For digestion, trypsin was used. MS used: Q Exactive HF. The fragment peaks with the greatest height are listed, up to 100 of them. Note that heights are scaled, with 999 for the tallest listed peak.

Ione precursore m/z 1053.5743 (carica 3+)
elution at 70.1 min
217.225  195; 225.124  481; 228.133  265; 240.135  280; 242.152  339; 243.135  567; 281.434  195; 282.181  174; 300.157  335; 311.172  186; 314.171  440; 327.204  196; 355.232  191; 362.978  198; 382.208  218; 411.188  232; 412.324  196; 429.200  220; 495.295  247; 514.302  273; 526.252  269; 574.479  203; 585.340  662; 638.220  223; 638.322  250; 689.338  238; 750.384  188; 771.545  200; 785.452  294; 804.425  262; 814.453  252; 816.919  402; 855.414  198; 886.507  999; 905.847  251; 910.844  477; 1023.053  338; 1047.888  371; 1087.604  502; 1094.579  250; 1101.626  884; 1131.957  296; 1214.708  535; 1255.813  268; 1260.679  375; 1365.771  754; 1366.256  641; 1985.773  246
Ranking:
- [+42.0106]-SLADPISFLKDFAAGGVAAAISKTTVAPIER [good]
Modifications: acetylation on the N-terminus
Formula: C143H232N36O44
Calculated mass: 3157.7023 Da
Bond coverage: 13 of 30
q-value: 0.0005
Neutral mass: 3157.701 Da
Fragment annotation: 225.12 (b2-H2O+), 228.13 (GVA internal), 242.15 (VAA internal), 243.14 (b2+), 282.18 (API internal), 300.16 (LAD internal), 314.17 (b3+), 327.20 (AAAI internal), 411.19 (b4-H2O+), 429.20 (b4+), 514.30 (y4+), 526.25 (b5+), 585.34 (y5+), 785.45 (y7+), 816.92 (b16++), 855.41 (b8-H2O+), 886.51 (y8+), 1023.05 (y21++), 1047.89 (precursor-NH3+++), 1101.63 (y10+), 1214.71 (y11+), 1260.68 (y25++), 1365.77 (y27++)